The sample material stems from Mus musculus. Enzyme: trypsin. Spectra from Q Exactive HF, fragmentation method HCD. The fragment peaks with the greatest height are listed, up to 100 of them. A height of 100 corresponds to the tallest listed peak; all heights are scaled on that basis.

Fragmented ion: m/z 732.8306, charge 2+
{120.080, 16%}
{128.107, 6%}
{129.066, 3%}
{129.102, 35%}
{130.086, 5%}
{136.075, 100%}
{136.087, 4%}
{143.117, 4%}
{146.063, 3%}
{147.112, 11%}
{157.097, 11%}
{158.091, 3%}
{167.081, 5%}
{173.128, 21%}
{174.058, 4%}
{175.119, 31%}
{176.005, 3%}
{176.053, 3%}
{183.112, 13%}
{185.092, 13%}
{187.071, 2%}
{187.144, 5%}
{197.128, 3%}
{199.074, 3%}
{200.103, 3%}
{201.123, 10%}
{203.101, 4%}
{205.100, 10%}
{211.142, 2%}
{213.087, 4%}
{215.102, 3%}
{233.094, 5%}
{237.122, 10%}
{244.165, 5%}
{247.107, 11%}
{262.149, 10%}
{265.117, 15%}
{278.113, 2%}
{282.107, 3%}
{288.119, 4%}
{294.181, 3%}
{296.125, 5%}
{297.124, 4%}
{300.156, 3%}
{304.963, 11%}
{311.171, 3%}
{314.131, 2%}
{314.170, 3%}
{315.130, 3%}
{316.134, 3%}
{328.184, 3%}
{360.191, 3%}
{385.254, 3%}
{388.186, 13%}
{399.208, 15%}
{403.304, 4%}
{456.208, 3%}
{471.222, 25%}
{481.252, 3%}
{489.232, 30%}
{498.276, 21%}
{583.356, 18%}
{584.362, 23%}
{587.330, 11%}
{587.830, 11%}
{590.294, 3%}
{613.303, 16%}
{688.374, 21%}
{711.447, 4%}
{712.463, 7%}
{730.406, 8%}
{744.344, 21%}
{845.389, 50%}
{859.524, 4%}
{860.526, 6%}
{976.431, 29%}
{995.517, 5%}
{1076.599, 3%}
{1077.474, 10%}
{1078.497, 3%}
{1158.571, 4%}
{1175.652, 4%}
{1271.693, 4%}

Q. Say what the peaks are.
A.
m/z 175.119: y1 +R
m/z 262.149: y2 +S
m/z 399.208: y3 +H
m/z 498.276: y4 +V
m/z 613.303: y5 +D
m/z 744.344: y6 +M
m/z 845.389: y7 +T
m/z 976.431: y8 +M
m/z 1077.474: y9 +T
m/z 388.186: b3 +(-17.03)-QLY
m/z 489.232: b4 +T
m/z 158.091: y1-NH3
m/z 481.252: y4-NH3
m/z 471.222: b4-H2O
m/z 197.128: a2
m/z 360.191: a3
m/z 205.100: int TM-CO
m/z 215.102: int DV
m/z 233.094: int TM
m/z 237.122: int YT-CO
m/z 247.107: int YT-H2O
m/z 265.117: int YT
m/z 136.075: Y immonium

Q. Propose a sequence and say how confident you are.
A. (-17.03)-QLYTMTMDVHSR
Confidence: firm, 99%

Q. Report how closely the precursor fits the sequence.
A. Referenced to the computed m/z of 732.8341, the error is -4.8 ppm.

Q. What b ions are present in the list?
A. b3 and b4.